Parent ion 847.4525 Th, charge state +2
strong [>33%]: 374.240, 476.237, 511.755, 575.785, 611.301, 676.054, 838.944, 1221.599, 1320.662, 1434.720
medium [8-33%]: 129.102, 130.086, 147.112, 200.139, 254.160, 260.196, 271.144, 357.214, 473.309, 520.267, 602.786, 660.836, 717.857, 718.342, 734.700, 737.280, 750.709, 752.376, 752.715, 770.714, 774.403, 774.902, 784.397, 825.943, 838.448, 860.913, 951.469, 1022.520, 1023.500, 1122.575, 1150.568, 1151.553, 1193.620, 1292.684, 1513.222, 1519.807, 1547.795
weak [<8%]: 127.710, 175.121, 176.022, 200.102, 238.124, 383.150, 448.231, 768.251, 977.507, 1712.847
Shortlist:
1) RPGGPTGEAQAQAVNIK, 0.99
Modifications: none
Chemical formula: C71H120N24O24
Calculated mass: 1692.8907 Da
Backbone bonds with an ion: 9 of 16
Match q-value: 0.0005
Source protein: LLGL scribble cell polarity complex component 2 (Llgl2, Q3TJ91)
Residues: 668-684
Protein's organism: Mus musculus
Measured neutral mass: 1692.890 Da
Peak annotations:
b13++ 611.301
y3 374.240
b14 1320.662
b15 1434.720
precursor-NH3++ 838.944
b13 1221.599
b10++ 476.237
b12++ 575.785
b11++ 511.755
y1 147.112
b11 1022.520
b12 1150.568
y2 260.196
b10 951.469
b14++ 660.836
y3-NH3 357.214
b8 752.376
y4 473.309
b13-NH3++ 602.786
b16++ 774.403
b16 1547.795
precursor-H2O++ 838.448
b15++ 717.857
y1-NH3 130.086
b2 254.160
y16-H2O 1519.807
y1-H2O 129.102
internal-AQ 200.102
b5-NH3 448.231

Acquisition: Sample organism: Mus musculus. Anti-Anks3 immunoprecipitation with Protein G magnetic beads; SDS-PAGE, 75 kDa band excised, in-gel reduction, alkylation and trypsin digestion; nanoACQUITY C18 nanoLC, Orbitrap HCD MS/MS, label-free quantitation, triplicate injections. Recorded for this sample: strain: Pkd1 flox/flox; Pax8rtTA; TetOCre; material: primary kidney cell culture; extract: anti-Anks3 immunoprecipitate, 75 kDa gel band. Proteins were subjected to digestion with trypsin. Source instrument: Q Exactive Plus.